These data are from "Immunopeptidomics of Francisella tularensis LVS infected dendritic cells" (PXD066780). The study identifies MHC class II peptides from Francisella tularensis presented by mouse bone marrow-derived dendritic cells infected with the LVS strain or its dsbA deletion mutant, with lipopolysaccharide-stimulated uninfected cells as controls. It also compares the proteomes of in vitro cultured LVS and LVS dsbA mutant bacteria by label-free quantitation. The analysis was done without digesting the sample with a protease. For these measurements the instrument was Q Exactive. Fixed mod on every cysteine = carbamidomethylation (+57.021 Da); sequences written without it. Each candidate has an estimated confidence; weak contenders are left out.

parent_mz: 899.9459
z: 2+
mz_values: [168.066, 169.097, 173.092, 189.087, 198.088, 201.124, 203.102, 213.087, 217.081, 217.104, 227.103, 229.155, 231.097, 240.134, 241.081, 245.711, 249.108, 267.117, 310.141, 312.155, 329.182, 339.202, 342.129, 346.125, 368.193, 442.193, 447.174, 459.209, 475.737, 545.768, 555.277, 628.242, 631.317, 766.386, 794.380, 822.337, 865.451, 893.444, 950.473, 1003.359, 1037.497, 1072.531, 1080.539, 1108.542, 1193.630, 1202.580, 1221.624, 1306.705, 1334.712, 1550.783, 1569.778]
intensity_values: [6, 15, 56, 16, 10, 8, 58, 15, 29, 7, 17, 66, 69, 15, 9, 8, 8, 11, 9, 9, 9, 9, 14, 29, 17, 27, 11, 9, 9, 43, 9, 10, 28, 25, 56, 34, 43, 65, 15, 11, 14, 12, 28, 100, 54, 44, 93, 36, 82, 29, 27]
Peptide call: SRTNTAYVGSAILSEET
How sure: high, 99%
Formula: C75H123N21O30
Intensity explained: 67%
Backbone bonds with an ion: 9 of 16
Source protein: Pleckstrin homology domain-containing family B member 2 (Plekhb2, Q9QZC7)
Protein's organism: Mus musculus
Observed mass: 1797.877 Da
Stretches of unproven order: S1-A6, S14-E15, E16-T17
Annotated peaks: 173.092 = int(TA), 189.087 = int(SE-CO), 201.124 = int(LS), 217.081 = int(SE), 231.097 = y2-H2O, 249.108 = y2, 329.182 = int(GSAI), 346.125 = int(SEE), 447.174 = y4-H2O, 459.209 = int(LSEE), 475.737 = b9++, 545.768 = b11-H2O++, 631.317 = b6, 766.386 = a7, 794.380 = b7, 865.451 = a8, 893.444 = b8, 950.473 = b9, 1037.497 = b10, 1080.539 = a11, 1108.542 = b11, 1193.630 = a12, 1221.624 = b12, 1306.705 = a13, 1334.712 = b13, 1550.783 = b15